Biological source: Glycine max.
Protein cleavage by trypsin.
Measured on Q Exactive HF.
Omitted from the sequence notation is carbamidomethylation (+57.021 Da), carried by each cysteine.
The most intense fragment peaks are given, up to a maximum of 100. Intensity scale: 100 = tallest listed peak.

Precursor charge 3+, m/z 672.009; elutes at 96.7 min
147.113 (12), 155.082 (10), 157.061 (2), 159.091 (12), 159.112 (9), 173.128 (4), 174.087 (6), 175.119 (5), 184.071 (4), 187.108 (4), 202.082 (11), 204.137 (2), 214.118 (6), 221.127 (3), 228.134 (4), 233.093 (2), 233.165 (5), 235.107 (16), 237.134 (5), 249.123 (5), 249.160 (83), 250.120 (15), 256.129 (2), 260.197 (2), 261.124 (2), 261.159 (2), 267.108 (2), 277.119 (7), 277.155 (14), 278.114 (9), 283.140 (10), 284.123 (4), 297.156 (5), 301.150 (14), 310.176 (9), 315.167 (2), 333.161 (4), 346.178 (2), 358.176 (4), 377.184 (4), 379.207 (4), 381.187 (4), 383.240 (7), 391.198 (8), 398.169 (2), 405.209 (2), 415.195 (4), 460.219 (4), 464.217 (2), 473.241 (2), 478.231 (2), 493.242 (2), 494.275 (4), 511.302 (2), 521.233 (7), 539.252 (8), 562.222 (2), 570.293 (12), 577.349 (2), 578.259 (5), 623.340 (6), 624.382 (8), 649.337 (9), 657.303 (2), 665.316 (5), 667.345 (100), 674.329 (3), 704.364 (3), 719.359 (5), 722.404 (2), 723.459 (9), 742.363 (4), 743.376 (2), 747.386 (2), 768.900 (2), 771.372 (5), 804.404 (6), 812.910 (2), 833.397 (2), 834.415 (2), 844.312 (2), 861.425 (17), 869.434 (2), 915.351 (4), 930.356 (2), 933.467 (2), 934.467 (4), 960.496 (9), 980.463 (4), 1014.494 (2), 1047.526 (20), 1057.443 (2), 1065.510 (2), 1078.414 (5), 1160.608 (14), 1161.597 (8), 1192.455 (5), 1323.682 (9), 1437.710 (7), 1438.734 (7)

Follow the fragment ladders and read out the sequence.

The 3+ precursor at m/z 672.009 corresponds to a neutral mass of 2013.005 Da.

y ions, from the C-terminus, starting at water plus a proton (19.018):
y1 147.113: +128.095 = K
y2 310.176: +163.063 = Y
y3 473.241: +163.065 = Y
y4 570.293: +97.052 = P
y5 667.345: +97.052 = P
y6 804.404: +137.059 = H
y7 861.425: +57.021 = G
y8 960.496: +99.071 = V
y9 1047.526: +87.030 = S
y10 1160.608: +113.082 = L/I
y11 1323.682: +163.074 = Y
y12 1437.710: +114.028 = N
End of the y ladder to MH+: 576.30 = residues left unassigned

b ladder, starting at 1.007 for a proton, read from the N-terminus:
b2 277.155: +276.148 = a gap that could be L/I + Y
b3 391.198: +114.043 = N
b4 478.231: +87.033 = S

From b 478.231, y 1437.710 and the neutral mass: 99.08 = V

That gives [276.148 Da]NSVNYLSVGHPPYYK; these steps do not settle the rest. Mass does not tell L from I, so L stands for either.

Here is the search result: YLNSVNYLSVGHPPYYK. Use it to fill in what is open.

The gap of 276.148 is YL, calculated 276.147.
The whole peptide comes to 2013.000 Da, against 2013.005 measured.

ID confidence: 99%
Ion assignments: y1 = 147.113 | SV-28 internal = 159.112 | NS-28 internal = 174.087 | NS-18 internal = 184.071 | SV internal = 187.108 | NS internal = 202.082 | VN internal = 214.118 | LN internal = 228.134 | a2 = 249.160 | NY-28 internal = 250.120 | PY internal = 261.124 | b2 = 277.155 | NY internal = 278.114 | NSV-18 internal = 283.140 | LNS-18 internal = 297.156 | NSV internal = 301.150 | y2 = 310.176 | LNS internal = 315.167 | PPY internal = 358.176 | VNY internal = 377.184 | SVGH internal = 381.187 | b3 = 391.198 | NSVN internal = 415.195 | b4-18 = 460.219 | SVNY internal = 464.217 | y3 = 473.241 | b4 = 478.231 | y4 = 570.293 | y5 = 667.345 | y12^2+ = 719.359 | y13^2+ = 768.900 | y6 = 804.404 | y7 = 861.425 | y15^2+ = 869.434 | y8 = 960.496 | y9 = 1047.526 | y10 = 1160.608 | y11 = 1323.682 | y12 = 1437.710
Probably mixed in: DFGEEHEAYNVVLQHVK, 3+, precursor 671.99. Ions: y3 = 383.240 | y4 = 511.302 | y5 = 624.382 | b7 = 844.312 | b8 = 915.351 | b9 = 1078.414 | b10 = 1192.455